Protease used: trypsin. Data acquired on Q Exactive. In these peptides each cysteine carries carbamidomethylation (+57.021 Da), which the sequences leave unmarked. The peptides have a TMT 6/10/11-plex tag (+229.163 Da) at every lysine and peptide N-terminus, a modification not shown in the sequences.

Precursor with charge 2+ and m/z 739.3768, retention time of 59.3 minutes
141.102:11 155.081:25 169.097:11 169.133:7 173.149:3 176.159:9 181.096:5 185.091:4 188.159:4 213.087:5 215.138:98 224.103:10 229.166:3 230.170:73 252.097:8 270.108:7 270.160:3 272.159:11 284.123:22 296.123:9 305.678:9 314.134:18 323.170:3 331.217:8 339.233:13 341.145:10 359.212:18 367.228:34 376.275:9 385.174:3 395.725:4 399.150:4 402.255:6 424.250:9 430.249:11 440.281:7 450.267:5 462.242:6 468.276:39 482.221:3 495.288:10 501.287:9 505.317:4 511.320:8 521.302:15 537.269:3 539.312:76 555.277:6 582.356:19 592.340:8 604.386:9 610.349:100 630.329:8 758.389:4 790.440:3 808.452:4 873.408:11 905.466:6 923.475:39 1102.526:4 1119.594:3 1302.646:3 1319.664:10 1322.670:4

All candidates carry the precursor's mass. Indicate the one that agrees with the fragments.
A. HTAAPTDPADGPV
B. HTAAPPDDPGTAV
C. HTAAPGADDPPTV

A, which is HTAAPTDPADGPV. The number of matched b and y ions is 10 for A, 4 for B and 4 for C.

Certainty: 0.99
Peak labels: 215.138: y2; 272.159: y3; 555.277: y6; 367.228: b1; 468.276: b2; 539.312: b3; 610.349: b4; 808.452: b6; 923.475: b7; 462.242: b7++; 537.269: y6-H2O; 450.267: b2-H2O; 521.302: b3-H2O; 592.340: b4-H2O; 790.440: b6-H2O; 395.725: b6-H2O++; 905.466: b7-H2O; 339.233: a1; 440.281: a2; 511.320: a3; 582.356: a4; 141.102: int(AP-CO); 155.081: int(GP); 169.097: int(AP); 185.091: int(DP-CO); 213.087: int(DP); 270.108: int(DGP); 284.123: int(DPA); 296.123: int(PTD-H2O); 314.134: int(PTD); 341.145: int(PADG); 385.174: int(APTD); 399.150: int(DPAD); 482.221: int(PTDPA); 230.170: intact tag